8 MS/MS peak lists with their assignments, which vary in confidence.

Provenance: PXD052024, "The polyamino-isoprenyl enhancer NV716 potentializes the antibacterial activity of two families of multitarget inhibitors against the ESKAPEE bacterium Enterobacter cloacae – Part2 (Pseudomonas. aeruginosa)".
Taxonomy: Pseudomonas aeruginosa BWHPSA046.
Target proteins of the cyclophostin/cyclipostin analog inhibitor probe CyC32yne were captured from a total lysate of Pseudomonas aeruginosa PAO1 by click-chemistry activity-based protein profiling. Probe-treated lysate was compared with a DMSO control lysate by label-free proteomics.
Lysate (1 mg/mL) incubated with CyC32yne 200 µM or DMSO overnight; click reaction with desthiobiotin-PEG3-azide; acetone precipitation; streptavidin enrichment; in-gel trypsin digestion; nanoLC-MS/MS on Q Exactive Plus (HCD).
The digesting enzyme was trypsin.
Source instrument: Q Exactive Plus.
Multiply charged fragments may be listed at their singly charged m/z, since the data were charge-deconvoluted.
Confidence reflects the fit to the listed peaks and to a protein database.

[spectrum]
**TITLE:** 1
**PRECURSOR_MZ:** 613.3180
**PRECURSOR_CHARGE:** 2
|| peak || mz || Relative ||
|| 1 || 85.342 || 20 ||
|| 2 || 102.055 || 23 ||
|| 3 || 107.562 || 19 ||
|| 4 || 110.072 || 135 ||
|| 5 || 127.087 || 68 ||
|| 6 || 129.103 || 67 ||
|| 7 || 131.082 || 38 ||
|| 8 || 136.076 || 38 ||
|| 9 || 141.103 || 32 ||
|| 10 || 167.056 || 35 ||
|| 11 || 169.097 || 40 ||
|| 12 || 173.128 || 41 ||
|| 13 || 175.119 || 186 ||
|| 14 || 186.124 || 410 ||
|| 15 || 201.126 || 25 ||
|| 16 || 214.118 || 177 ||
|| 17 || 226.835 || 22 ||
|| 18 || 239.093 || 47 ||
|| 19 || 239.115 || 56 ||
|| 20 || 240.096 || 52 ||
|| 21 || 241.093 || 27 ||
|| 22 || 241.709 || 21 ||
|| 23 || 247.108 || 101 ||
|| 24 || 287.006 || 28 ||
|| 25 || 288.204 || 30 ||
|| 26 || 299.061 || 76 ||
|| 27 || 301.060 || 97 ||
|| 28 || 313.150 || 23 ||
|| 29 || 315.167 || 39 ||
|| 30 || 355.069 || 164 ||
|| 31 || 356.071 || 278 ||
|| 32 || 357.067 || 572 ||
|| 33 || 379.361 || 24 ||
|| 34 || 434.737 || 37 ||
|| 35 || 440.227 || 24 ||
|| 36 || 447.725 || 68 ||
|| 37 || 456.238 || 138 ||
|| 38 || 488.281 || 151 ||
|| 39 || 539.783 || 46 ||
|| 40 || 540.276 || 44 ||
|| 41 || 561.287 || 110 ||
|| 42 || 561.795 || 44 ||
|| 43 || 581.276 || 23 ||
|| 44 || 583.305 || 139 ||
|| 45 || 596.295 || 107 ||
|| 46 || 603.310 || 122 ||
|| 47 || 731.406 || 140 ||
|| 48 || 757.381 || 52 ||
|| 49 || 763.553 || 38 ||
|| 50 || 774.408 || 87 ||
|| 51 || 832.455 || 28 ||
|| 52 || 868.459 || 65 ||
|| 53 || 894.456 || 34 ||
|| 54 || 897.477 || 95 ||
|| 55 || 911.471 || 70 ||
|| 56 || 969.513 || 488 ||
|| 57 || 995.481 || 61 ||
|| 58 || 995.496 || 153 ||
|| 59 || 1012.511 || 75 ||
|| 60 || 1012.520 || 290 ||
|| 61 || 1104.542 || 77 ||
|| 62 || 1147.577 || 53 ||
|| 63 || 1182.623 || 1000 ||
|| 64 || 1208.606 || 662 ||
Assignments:
- 175.119: y1
- 288.204: y2
- 488.281: y4
- 603.310: y5
- 774.408: y6
- 911.471: y7
- 456.238: y7^2
- 1012.520: y8
- 214.118: b2
- 315.167: b3
- 757.381: y6-NH3
- 894.456: y7-NH3
- 447.725: y7-NH3^2
- 995.496: y8-NH3
- 186.124: a2
- 102.055: imm. E
- 110.072: imm. H
Ranking:
* NVTHK[Carbamyl]DEAIR: 0.85
Mods: carbamylation on K5 | Mass error: +0.3 ppm | Cleavages seen: 7 of 9

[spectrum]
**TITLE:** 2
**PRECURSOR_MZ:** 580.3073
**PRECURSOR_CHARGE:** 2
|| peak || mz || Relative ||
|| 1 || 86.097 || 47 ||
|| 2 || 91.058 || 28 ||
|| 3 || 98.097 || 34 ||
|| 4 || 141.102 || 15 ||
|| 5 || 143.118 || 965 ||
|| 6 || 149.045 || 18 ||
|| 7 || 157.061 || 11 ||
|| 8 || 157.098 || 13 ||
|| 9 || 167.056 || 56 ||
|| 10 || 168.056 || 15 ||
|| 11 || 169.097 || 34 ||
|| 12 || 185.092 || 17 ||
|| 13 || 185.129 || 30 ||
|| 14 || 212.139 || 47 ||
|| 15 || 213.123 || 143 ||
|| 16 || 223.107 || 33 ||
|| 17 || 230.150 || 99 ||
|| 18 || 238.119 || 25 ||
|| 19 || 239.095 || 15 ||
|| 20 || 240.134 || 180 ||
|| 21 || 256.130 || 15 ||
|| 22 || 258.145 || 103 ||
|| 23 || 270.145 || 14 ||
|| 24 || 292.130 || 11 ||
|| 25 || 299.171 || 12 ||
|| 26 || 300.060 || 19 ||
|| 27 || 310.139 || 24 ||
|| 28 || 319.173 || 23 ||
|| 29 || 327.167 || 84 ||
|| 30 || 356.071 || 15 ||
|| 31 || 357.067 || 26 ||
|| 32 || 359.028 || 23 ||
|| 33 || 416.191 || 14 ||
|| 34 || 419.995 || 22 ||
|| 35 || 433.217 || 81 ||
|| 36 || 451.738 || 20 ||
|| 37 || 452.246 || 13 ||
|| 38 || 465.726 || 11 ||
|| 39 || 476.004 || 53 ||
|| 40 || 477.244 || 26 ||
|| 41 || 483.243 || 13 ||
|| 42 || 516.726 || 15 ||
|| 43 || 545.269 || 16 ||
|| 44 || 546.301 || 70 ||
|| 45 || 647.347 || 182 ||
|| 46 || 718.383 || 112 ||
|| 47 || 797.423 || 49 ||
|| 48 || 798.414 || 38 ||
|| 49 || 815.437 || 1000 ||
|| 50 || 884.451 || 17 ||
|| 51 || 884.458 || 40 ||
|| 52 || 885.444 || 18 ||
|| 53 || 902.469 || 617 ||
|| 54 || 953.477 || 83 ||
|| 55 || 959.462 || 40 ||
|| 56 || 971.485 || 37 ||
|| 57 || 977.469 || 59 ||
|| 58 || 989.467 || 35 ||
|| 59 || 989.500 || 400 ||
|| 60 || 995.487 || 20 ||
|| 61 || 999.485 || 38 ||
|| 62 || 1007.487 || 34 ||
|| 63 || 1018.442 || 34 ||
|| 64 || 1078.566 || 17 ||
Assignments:
- 815.437: y9
- 902.469: y10
- 451.738: y10^2
- 157.098: b1
- 258.145: b2
- 797.423: y9-H2O
- 798.414: y9-NH3
- 884.458: y10-H2O
- 885.444: y10-NH3
- 240.134: b2-H2O
- 327.167: b3-H2O
- 230.150: a2
- 299.171: internal-GVAA
- 86.097: imm. L/I
Ranking:
* [Carbamyl]-ITSEGGVAAGVR: 0.35

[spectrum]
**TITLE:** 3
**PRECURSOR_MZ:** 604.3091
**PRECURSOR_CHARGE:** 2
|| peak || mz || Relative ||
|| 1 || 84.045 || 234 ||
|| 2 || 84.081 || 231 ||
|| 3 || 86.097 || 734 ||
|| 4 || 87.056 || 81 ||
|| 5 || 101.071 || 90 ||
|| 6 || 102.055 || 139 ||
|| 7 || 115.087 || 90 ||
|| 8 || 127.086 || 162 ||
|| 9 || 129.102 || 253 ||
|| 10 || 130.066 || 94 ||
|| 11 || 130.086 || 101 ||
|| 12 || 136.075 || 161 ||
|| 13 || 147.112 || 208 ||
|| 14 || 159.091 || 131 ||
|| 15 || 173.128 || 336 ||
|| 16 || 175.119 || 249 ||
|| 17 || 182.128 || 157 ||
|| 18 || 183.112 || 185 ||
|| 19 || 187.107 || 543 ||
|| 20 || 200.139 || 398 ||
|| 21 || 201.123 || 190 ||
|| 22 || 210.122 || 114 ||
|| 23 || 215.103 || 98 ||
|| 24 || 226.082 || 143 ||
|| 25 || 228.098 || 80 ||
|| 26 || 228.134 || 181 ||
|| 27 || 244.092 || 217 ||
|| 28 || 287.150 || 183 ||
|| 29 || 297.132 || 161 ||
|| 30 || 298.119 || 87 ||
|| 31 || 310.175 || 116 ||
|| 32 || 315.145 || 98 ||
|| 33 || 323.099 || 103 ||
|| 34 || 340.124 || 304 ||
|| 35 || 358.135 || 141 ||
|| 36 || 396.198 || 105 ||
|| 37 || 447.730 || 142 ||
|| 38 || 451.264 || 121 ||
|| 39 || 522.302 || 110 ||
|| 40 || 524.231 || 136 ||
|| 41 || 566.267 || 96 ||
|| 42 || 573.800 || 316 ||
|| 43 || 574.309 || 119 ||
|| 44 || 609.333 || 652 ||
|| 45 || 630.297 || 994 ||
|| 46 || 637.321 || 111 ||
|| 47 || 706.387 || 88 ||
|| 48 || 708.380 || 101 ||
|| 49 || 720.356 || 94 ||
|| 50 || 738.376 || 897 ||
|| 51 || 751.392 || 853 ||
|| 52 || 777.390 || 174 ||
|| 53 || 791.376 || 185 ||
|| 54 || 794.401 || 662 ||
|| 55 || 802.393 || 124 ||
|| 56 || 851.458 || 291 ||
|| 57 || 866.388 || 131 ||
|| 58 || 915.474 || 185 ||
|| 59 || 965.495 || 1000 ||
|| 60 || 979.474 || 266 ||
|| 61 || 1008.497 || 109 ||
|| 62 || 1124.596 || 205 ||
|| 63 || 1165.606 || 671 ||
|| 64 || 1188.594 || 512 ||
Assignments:
- 147.112: y1
- 310.175: y2
- 794.401: y6
- 315.145: b2
- 129.102: y1-H2O
- 130.086: y1-NH3
- 777.390: y6-NH3
- 297.132: b2-H2O
- 298.119: b2-NH3
- 396.198: b3-H2O
- 751.392: b6-H2O
- 101.071: a1
- 287.150: a2
- 84.045: imm. E-H2O
- 84.081: imm. K-NH3
- 102.055: imm. E
- 136.075: imm. Y
- 159.091: imm. W
Ranking:
* QWVPSK[Carbamyl]EYK: 0.90
Mods: carbamylation on K6 | Mass error: +0.3 ppm | Cleavages seen: 4 of 8

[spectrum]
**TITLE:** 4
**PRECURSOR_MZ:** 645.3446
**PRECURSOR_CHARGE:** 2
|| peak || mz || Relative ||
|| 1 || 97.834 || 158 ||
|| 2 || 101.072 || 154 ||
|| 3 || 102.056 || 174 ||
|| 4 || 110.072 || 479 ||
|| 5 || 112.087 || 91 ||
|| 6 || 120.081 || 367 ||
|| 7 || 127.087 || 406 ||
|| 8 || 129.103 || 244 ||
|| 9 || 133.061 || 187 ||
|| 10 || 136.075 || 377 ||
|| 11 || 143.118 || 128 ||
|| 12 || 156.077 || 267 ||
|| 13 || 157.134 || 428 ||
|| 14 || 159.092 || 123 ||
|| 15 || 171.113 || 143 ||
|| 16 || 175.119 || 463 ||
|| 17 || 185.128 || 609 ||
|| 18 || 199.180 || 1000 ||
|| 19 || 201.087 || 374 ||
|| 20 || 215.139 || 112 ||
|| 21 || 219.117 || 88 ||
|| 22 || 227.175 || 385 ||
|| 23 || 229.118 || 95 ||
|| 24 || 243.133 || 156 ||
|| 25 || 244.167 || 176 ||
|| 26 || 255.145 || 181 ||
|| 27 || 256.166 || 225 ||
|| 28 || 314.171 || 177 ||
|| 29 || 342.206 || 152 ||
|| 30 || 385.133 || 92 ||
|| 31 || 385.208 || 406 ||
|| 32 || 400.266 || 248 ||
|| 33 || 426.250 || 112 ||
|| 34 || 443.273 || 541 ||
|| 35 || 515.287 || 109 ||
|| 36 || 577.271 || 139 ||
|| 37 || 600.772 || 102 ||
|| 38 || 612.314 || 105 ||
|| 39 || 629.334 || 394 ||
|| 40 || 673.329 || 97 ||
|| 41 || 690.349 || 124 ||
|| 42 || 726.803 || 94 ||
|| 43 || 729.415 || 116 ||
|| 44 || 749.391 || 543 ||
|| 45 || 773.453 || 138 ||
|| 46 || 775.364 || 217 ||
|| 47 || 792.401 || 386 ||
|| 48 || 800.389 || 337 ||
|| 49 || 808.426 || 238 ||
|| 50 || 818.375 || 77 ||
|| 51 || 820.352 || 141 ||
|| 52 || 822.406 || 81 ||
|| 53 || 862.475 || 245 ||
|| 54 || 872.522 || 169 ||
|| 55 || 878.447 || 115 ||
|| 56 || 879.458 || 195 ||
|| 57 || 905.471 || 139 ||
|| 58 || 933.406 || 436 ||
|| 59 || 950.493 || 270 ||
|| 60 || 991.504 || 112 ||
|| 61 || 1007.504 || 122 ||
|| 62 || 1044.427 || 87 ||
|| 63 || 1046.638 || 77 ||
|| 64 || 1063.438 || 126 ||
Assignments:
- 175.119: y1
- 443.273: y3
- 629.334: y5
- 792.401: y6
- 185.128: b2
- 256.166: b3
- 385.208: b4
- 426.250: y3-NH3
- 612.314: y5-NH3
- 775.364: y6-NH3
- 157.134: a2
- 314.171: internal-LAE
- 102.056: imm. E
- 112.087: imm. R-NH3
- 136.075: imm. Y
Ranking:
* ALAELYADPK[Carbamyl]R: 0.90
Mods: carbamylation on K10 | Mass error: -2.2 ppm | Cleavages seen: 7 of 10

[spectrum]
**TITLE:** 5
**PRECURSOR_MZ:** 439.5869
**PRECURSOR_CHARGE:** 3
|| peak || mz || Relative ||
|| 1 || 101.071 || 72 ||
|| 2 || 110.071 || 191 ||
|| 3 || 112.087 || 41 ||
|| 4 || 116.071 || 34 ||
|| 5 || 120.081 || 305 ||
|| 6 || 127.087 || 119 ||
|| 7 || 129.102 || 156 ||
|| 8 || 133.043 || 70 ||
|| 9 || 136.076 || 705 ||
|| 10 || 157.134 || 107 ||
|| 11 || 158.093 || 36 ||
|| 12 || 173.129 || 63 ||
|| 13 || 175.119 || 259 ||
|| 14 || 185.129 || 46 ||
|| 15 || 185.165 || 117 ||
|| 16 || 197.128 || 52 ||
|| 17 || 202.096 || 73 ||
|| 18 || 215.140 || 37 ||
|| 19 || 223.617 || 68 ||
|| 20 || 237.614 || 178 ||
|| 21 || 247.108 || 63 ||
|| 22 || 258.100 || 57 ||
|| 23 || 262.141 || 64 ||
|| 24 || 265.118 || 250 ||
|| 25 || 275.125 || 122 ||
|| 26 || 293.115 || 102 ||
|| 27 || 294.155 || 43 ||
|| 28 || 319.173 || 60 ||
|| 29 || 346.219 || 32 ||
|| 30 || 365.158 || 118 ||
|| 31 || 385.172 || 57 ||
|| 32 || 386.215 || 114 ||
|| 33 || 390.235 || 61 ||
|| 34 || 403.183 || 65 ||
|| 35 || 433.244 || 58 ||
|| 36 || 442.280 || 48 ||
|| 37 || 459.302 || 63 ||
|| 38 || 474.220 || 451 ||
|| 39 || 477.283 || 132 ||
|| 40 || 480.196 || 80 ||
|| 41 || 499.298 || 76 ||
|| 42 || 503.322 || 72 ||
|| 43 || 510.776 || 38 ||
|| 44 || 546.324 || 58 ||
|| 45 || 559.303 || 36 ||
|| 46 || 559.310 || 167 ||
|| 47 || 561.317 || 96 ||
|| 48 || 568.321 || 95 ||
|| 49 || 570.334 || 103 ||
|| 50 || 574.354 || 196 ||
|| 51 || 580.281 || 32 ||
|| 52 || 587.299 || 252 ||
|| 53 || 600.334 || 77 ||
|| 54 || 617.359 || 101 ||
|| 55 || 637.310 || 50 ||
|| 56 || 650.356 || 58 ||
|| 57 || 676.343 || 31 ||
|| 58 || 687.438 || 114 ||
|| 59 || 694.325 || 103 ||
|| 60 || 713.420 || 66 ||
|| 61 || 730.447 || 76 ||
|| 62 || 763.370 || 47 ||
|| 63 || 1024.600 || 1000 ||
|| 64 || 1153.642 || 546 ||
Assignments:
- 262.141: y2
- 433.244: y3
- 546.324: y4
- 617.359: y5
- 730.447: y6
- 275.125: b2
- 403.183: b3
- 202.096: b3^2
- 474.220: b4
- 237.614: b4^2
- 587.299: b5
- 294.155: b5^2
- 386.215: b7^2
- 129.102: y1-H2O
- 600.334: y5-NH3
- 713.420: y6-NH3
- 1024.600: y9-H2O
- 385.172: b3-H2O
- 559.310: a5
- 101.071: imm. Q
- 110.071: imm. H
Ranking:
* HHQAIIALK[Carbamyl]DK: 0.85
Mods: carbamylation on K9 | Mass error: +2.1 ppm | Cleavages seen: 8 of 10

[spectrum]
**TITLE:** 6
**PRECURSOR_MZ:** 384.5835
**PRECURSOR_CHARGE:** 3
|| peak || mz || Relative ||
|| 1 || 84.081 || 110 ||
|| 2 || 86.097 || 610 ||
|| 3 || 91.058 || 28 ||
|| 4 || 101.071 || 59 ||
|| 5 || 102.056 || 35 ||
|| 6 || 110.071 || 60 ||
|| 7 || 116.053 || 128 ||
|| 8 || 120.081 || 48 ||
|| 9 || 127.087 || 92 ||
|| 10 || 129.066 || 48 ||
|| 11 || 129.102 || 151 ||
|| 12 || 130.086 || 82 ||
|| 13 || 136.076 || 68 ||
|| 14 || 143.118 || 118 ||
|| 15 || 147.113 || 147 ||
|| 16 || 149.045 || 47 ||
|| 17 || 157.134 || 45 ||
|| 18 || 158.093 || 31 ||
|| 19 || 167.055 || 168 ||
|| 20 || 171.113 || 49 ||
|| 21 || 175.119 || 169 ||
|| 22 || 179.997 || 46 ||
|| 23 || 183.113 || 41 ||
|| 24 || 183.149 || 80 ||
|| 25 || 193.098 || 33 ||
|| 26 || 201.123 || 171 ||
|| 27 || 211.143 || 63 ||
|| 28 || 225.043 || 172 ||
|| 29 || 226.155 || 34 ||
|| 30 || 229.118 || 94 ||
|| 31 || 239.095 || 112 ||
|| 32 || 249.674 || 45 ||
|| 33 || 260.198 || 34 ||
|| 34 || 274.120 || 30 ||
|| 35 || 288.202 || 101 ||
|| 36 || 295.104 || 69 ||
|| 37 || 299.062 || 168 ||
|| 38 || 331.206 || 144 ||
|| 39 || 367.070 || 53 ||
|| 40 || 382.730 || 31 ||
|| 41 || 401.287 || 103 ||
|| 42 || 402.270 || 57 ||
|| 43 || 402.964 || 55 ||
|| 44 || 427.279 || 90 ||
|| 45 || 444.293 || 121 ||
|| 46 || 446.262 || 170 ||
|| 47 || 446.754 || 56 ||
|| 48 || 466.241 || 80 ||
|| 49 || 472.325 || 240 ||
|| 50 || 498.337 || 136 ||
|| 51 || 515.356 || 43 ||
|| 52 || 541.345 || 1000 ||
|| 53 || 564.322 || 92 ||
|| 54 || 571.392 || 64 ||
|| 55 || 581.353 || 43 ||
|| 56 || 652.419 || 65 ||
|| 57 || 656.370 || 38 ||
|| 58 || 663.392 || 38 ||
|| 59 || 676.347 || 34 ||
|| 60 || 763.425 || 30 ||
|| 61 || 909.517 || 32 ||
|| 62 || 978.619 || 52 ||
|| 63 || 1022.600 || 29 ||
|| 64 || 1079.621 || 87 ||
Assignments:
- 175.119: y1
- 288.202: y2
- 401.287: y3
- 472.325: y4
- 571.392: y5
- 581.353: b5
- 158.093: y1-NH3
- 978.619: y8-NH3
- 564.322: b5-NH3
- 663.392: b6-NH3
- 129.102: a2
- 86.097: imm. L/I
Ranking:
* GVRPK[Carbamyl]VAILR: 0.85
Mods: carbamylation on K5 | Mass error: -1.0 ppm | Cleavages seen: 5 of 9

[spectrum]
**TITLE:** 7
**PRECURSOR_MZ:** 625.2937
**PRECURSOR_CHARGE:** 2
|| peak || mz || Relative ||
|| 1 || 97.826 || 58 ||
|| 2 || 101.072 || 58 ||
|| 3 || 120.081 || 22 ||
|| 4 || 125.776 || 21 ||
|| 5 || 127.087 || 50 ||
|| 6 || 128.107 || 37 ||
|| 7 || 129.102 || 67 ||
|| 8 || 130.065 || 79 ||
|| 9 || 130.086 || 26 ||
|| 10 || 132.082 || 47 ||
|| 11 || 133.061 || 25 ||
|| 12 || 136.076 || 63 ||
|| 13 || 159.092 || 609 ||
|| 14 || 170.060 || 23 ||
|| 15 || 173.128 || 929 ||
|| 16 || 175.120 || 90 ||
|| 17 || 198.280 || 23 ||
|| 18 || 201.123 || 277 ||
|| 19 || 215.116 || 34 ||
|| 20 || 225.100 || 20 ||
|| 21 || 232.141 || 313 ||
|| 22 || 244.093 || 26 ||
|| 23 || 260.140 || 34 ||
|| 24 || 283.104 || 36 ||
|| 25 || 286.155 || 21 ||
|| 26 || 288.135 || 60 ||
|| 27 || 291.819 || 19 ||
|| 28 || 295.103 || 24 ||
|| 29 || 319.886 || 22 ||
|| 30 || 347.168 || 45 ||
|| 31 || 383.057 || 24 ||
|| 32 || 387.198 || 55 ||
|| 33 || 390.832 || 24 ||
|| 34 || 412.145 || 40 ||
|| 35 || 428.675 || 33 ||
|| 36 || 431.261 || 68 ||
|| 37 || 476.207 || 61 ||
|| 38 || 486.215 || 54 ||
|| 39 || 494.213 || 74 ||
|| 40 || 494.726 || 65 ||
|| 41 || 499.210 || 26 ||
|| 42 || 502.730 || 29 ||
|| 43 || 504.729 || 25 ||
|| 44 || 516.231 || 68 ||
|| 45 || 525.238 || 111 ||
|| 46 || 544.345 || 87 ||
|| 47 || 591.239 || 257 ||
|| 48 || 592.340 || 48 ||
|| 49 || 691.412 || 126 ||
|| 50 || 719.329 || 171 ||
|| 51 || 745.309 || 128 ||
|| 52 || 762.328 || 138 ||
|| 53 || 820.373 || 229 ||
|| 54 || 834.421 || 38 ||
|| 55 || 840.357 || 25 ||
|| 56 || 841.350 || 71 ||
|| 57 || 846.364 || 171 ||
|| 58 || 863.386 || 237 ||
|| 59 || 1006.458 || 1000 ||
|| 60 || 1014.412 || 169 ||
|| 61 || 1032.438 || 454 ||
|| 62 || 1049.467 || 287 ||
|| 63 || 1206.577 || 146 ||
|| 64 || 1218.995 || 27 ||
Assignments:
- 175.120: y1
- 232.141: y2
- 347.168: y3
- 476.207: y4
- 591.239: y5
- 863.386: y7
- 1049.467: y8
- 525.238: y8^2
- 201.123: b2
- 387.198: b3
- 215.116: y2-NH3
- 745.309: y6-NH3
- 846.364: y7-NH3
- 1032.438: y8-NH3
- 516.231: y8-H2O^2
- 173.128: a2
- 260.140: internal-WT-CO
- 286.155: internal-VW
- 288.135: internal-WT
- 159.092: imm. W
Ranking:
* TVWTK[Carbamyl]DEDGR: 0.90
Mods: carbamylation on K5 | Mass error: -0.5 ppm | Cleavages seen: 7 of 9

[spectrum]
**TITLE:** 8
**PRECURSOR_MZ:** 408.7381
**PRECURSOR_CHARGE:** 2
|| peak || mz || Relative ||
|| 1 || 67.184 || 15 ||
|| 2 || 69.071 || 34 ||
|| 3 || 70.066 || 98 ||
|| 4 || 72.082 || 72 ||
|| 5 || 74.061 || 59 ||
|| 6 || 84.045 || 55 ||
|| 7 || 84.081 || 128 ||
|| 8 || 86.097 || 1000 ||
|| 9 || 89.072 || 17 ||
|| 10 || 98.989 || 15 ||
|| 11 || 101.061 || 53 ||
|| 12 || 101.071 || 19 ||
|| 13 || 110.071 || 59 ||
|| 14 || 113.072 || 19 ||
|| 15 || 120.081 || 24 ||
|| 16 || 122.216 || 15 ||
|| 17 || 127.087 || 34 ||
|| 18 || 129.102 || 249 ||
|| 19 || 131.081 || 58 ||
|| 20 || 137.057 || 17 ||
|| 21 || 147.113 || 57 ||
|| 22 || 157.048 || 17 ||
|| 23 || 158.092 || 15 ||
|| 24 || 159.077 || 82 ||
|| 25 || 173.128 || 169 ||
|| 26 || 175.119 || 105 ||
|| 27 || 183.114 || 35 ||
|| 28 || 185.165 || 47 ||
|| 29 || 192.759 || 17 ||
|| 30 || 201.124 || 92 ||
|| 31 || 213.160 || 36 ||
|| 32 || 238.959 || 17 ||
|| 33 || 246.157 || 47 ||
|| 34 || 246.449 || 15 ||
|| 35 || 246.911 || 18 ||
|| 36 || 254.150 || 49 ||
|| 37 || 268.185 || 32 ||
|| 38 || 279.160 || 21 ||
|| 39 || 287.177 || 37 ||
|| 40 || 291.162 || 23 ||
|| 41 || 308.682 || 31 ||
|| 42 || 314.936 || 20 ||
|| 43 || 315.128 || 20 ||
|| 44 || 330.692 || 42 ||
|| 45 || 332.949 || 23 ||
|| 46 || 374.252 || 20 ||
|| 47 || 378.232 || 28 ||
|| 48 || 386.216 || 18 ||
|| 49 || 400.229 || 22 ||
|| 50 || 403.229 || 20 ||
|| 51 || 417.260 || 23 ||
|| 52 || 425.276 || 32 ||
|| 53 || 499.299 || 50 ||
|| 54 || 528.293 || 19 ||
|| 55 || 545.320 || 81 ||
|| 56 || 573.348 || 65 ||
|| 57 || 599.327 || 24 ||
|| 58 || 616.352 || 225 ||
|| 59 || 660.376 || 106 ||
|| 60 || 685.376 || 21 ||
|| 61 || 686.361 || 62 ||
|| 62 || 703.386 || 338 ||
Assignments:
- 175.119: y1
- 246.157: y2
- 417.260: y3
- 545.320: y4
- 616.352: y5
- 308.682: y5^2
- 703.386: y6
- 201.124: b2
- 158.092: y1-NH3
- 528.293: y4-NH3
- 599.327: y5-NH3
- 685.376: y6-H2O
- 686.361: y6-NH3
- 183.114: b2-H2O
- 254.150: b3-H2O
- 173.128: a2
- 400.229: parent-NH3^2
- 131.081: internal-SA-CO
- 159.077: internal-SA
- 84.045: imm. Q-NH3
- 86.097: imm. L/I
- 101.071: imm. Q
Ranking:
* ISAQK[Carbamyl]AR: 0.90
Mods: carbamylation on K5 | Mass error: +0.4 ppm | Cleavages seen: 6 of 6